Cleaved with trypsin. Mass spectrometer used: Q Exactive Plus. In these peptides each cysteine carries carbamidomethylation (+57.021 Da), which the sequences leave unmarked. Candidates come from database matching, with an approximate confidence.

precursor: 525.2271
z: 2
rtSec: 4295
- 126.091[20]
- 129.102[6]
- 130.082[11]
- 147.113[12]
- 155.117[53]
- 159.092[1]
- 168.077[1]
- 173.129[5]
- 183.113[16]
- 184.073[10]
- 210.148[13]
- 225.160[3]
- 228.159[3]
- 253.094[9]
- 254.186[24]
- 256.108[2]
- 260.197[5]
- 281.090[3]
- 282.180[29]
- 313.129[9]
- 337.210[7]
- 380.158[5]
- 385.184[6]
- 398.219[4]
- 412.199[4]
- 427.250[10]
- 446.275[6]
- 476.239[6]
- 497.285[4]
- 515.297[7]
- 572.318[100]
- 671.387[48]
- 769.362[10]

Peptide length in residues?
8 residues in total.

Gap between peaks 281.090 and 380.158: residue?
It works out to 99.068, which fits valine (V) (residue mass 99.068).

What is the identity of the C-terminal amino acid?
Lysine, i.e. K.

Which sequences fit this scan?
#1 S(ph)LVGS(ph)WLK | 99%

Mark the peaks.
572.318 is y5-H3PO4, 671.387 is y6-H3PO4, 282.180 is b3-H3PO4, 183.113 is b2-H3PO4, 147.113 is y1, 769.362 is y6, 253.094 is a2, 515.297 is y4-H3PO4, 446.275 is y3, 129.102 is y1-H2O, 385.184 is y6++, 476.239 is precursor-H3PO4++, 260.197 is y2, 380.158 is b3, 281.090 is b2, 159.092 is imm. W

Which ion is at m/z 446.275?
m/z 446.275 is identified as y3, representing the last 3 residues (WLK), charge 1+.

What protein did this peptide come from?
Uncharacterized protein KIAA0930 (KIAA0930, Q6ICG6), residues 358 to 365.